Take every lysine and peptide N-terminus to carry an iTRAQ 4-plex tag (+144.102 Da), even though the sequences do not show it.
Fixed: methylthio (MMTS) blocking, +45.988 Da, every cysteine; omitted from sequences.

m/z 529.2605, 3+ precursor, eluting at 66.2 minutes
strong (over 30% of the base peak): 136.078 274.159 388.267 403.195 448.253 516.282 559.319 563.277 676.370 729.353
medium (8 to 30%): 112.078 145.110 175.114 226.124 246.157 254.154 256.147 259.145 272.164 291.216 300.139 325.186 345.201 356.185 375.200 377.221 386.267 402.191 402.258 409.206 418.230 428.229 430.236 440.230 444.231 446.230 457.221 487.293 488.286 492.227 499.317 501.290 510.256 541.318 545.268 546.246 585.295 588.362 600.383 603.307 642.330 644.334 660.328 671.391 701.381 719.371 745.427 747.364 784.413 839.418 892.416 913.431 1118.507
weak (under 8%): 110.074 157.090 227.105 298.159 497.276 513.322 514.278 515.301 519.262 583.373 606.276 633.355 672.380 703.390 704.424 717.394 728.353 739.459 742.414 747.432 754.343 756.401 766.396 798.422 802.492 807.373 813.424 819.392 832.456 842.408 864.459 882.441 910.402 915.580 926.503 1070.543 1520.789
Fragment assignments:
377.22: y3 +TTR
448.25: y4 +A
563.28: y5 +D
676.37: y6 +L
839.42: y7 +Y
403.20: b2 +EE
516.28: b3 +L
603.31: b4 +S
660.33: b5 +G
747.36: b6 +S
259.15: y2-NH3
430.24: y4-H2O
545.27: y5-H2O
546.25: y5-NH3
585.30: b4-H2O
642.33: b5-H2O
729.35: b6-H2O
892.42: b7-H2O
246.16: a1
375.20: a2
488.29: a3
719.37: a6
136.08: Y immonium
145.11: cleaved tag
Top candidate: EELSGSYLDATTR
Confidence: secure, 99%
Lower-ranked matches: n/a
Error: -9.9 ppm
Bonds covered: 9 of 12
Source protein: Enoyl-[acyl-carrier-protein] reductase [NADH] (DN052_06130, A0A2W1KJR0)
Protein positions: 98-110
Organism: Acidithiobacillus ferrooxidans
Measured neutral mass: 1584.760 Da

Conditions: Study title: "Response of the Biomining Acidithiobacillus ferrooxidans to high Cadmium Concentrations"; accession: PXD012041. Species sampled: Acidithiobacillus ferrooxidans ATCC 53993. Conditions of this sample: strain: ATCC 53993; material: cells; itraq mix: control (114), adapted to 100 mM CdSO4 (115), 60 min shock in 75 mM CdSO4 (116). Protease for the digest: trypsin. Spectrometer: TripleTOF 5600.